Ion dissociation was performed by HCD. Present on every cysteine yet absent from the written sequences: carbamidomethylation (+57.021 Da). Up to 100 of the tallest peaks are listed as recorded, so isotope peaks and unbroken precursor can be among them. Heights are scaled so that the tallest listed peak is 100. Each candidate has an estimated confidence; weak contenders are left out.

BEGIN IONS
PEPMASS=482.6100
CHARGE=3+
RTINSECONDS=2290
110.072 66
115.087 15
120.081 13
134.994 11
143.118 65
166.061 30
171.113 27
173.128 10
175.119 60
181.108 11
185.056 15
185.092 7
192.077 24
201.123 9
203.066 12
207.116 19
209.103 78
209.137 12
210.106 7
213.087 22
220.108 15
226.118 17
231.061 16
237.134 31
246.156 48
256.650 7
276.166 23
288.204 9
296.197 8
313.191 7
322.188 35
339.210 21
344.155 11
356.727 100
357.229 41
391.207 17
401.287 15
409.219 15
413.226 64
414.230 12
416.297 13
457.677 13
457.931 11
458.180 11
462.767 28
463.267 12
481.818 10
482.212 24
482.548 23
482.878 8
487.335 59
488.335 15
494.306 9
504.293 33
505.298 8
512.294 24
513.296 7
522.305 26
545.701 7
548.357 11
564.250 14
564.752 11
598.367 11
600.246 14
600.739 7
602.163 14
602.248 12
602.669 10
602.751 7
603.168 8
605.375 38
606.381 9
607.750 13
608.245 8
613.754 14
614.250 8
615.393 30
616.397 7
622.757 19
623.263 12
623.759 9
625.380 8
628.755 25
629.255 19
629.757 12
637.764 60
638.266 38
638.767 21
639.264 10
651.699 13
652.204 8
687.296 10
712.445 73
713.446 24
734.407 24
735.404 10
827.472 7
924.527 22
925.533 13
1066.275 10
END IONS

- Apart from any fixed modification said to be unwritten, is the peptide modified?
  Negative.

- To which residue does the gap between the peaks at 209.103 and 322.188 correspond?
  The two peaks differ by 113.085; this matches leucine or isoleucine (L/I), residue mass 113.084.

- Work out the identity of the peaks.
  175.119 → y(1) +R
416.297 → y(3) +LK
487.335 → y(4) +A
615.393 → y(5) +Q
712.445 → y(6) +P
356.727 → y(6)++
827.472 → y(7) +D
924.527 → y(8) +P
462.767 → y(8)++
209.103 → b(2) +AH
322.188 → b(3) +L
409.219 → b(4) +S
522.305 → b(5) +L
598.367 → y(5)-NH3
391.207 → b(4)-H2O
504.293 → b(5)-H2O
181.108 → a(2)
494.306 → a(5)
110.072 → imm(H)
210.106 → b(2) isotope
357.229 → y(6)++ isotope
463.267 → y(8)++ isotope
488.335 → y(4) isotope
505.298 → b(5)-H2O isotope
616.397 → y(5) isotope
713.446 → y(6) isotope
925.533 → y(8) isotope

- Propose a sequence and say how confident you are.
  AHLSLPDPQALKR (prob. 99%)

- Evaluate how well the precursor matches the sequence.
  Computed m/z 482.6123, giving -4.7 ppm error.